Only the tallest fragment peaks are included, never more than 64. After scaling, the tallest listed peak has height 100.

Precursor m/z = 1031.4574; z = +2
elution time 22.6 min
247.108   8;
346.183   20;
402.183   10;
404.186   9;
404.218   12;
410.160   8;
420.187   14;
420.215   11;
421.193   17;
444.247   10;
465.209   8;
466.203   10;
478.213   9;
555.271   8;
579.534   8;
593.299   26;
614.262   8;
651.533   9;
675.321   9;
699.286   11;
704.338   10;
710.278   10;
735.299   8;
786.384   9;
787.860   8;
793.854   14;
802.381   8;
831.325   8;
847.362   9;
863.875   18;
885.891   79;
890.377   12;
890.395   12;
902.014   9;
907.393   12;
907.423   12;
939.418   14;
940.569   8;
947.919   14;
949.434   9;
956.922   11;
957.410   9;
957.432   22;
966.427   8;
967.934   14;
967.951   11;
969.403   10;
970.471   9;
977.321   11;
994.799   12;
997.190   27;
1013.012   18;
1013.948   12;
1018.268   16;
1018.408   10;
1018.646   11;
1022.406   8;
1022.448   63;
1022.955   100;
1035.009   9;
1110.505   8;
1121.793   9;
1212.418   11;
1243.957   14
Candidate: QYQGPTGDSSATFEKESVM
Confidence: very strong
Alternative assignments: none found
Modifications: none
Formula: C87H132N22O34S
Protein's organism: Mus musculus
Order not shown by the fragments: Q1-Y2, G4-T6, G7-D8, S9-A11, T12-E14
Peak identities:
* 402.183 = b3-H2O
* 420.187 = b3
* 444.247 = internal KESV
* 465.209 = y4
* 593.299 = y5
* 675.321 = b6
* 704.338 = y6-H2O
* 847.362 = b8
* 863.875 = b16^2
* 885.891 = y17^2
* 907.393 = b17^2
* 947.919 = b18-H2O^2
* 956.922 = b18^2
* 957.432 = b18^2 iso1
* 970.471 = y8
* 1022.448 = precursor-H2O^2
* 1022.955 = precursor-NH3^2
* 1110.505 = y10-H2O

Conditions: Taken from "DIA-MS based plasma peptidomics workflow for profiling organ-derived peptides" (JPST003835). The sample is from Mus musculus. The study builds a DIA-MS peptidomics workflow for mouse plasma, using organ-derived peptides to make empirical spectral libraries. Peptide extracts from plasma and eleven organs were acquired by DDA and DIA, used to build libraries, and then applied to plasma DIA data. Conditions of this sample: material: kidney; extract: endogenous peptide extract. The analysis was done without digesting the sample with a protease. Spectra from timsTOF HT.